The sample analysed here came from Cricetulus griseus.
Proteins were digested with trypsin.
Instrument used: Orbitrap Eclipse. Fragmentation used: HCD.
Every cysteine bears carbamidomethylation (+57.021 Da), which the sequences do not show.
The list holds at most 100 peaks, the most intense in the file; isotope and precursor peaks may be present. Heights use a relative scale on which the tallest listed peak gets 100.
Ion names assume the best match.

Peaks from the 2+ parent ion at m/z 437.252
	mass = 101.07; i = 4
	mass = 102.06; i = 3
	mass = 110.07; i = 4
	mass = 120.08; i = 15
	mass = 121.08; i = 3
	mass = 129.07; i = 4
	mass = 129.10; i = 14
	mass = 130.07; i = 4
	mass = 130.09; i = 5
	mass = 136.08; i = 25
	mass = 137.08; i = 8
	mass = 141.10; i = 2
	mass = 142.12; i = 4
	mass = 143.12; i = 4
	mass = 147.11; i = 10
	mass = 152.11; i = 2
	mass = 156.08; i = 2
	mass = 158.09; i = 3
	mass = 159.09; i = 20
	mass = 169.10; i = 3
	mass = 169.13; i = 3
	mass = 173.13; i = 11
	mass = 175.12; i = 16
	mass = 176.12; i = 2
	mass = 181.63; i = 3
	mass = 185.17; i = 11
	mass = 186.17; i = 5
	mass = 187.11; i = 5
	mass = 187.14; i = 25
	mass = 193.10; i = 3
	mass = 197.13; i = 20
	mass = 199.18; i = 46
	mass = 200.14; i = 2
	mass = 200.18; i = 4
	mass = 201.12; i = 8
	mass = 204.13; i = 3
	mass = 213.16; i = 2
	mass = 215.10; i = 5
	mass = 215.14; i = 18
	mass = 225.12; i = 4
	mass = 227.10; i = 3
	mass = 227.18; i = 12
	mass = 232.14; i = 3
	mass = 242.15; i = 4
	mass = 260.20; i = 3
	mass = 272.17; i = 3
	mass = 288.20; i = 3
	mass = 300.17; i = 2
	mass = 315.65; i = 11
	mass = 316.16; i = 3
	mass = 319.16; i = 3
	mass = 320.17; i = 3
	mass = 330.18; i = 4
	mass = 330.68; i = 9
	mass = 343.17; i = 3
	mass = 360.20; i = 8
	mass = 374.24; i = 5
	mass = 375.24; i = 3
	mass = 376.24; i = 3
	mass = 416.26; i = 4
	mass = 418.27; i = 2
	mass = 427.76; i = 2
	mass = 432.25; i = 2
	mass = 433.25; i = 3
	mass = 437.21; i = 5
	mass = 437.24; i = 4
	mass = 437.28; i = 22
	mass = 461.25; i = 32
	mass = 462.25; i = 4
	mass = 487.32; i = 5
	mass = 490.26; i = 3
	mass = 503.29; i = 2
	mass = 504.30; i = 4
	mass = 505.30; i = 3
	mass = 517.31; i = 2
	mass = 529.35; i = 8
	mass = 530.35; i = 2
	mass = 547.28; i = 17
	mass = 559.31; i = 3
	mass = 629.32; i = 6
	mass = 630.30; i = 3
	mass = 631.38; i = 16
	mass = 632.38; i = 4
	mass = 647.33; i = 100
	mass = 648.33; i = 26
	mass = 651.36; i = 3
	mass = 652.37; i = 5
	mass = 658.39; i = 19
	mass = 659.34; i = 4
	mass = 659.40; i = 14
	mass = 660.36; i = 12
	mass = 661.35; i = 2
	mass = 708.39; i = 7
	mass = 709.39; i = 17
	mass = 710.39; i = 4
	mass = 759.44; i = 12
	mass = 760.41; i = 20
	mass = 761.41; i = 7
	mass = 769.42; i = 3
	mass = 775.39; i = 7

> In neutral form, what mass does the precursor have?
872.489 Da, from (m/z − 1.00728) × 2.

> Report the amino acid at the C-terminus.
Arginine (R)

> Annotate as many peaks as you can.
[(175.12, "y1"), (232.14, "y2"), (360.20, "y3"), (461.25, "y4"), (647.33, "y5"), (760.41, "y6"), (227.18, "b2"), (158.09, "y1-NH3"), (343.17, "y3-NH3"), (629.32, "y5-H2O"), (630.30, "y5-NH3"), (315.65, "y5-NH3(2+)"), (199.18, "a2"), (101.07, "Imm-Q"), (159.09, "Imm-W"), (176.12, "y1+i"), (200.18, "a2+i"), (316.16, "y5-NH3(2+)+i"), (462.25, "y4+i"), (648.33, "y5+i"), (761.41, "y6+i")]

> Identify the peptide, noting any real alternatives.
ILWTQGR
Assignment confidence: high, 99%
Another precursor seems to contribute: LTELQLR (2+), giving b2 215.14, y2 288.20, y3 416.26, y4 529.35, y5 658.39, y6 759.44